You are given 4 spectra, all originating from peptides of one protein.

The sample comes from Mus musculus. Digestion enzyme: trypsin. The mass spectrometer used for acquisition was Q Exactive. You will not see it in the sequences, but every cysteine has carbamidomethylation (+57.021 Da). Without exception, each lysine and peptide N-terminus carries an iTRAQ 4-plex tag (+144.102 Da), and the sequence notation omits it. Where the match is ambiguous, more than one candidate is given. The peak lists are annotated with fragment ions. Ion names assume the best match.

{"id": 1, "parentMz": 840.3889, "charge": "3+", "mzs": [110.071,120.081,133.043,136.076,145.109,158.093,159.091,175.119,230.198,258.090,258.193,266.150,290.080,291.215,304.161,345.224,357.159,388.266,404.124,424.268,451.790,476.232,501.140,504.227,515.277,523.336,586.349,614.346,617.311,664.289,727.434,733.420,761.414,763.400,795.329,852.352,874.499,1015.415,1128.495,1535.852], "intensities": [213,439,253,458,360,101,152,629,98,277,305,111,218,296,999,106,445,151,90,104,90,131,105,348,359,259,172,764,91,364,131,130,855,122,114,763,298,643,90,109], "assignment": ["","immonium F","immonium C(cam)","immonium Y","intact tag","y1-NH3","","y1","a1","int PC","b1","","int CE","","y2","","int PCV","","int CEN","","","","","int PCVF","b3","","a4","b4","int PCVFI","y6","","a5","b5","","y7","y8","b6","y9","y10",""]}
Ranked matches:
1. LPCVFICENNLYGMGTSN(+0.98)ER, probability 98%

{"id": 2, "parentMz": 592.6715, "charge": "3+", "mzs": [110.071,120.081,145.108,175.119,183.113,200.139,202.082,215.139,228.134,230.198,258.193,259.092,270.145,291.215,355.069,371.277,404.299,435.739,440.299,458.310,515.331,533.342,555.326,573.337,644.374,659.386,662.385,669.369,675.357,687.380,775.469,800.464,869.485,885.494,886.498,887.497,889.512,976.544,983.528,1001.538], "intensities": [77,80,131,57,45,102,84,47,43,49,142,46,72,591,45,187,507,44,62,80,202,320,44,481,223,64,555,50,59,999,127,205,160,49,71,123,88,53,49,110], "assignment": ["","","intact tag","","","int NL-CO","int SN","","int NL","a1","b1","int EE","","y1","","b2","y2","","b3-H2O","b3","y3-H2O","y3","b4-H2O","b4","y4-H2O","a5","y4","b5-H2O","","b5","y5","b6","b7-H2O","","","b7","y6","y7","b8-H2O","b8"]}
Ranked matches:
1. IISN(+0.98)NLSNIEELK, probability 98%

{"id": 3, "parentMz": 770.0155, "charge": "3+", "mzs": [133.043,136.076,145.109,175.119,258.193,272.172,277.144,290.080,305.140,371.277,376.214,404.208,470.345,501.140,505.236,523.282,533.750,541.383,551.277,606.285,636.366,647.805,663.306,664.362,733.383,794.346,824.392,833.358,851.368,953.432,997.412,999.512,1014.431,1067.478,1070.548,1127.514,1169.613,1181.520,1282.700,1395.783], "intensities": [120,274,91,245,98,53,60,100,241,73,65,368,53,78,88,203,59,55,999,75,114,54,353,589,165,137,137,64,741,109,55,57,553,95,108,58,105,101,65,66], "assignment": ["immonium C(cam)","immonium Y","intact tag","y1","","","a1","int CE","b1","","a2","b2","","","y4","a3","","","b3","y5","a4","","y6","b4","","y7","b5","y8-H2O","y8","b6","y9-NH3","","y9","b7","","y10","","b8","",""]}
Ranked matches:
1. CVFICENNLYGMGTSNER, probability 99%

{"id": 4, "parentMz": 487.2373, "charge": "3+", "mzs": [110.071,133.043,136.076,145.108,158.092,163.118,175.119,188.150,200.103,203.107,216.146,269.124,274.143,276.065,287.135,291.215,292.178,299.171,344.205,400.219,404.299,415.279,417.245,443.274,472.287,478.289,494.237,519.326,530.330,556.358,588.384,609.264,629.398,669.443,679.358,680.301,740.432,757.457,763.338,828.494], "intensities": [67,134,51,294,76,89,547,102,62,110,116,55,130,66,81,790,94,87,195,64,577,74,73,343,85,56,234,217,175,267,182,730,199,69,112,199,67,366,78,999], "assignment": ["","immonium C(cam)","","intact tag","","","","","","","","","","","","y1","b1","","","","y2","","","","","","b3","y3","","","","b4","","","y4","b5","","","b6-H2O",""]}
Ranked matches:
1. FSN(+0.98)DATCDIK, probability 98%

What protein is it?
Pyruvate dehydrogenase E1 component subunit alpha, testis-specific form, mitochondrial (Pdha2, P35487).

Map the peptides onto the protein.
FSNDATCDIK (31-40), LPCVFICENNLYGMGTSNER (217-236), CVFICENNLYGMGTSNER (219-236), IISNNLSNIEELK (325-337).

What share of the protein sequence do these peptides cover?
Coverage = 43/391 residues = 11%.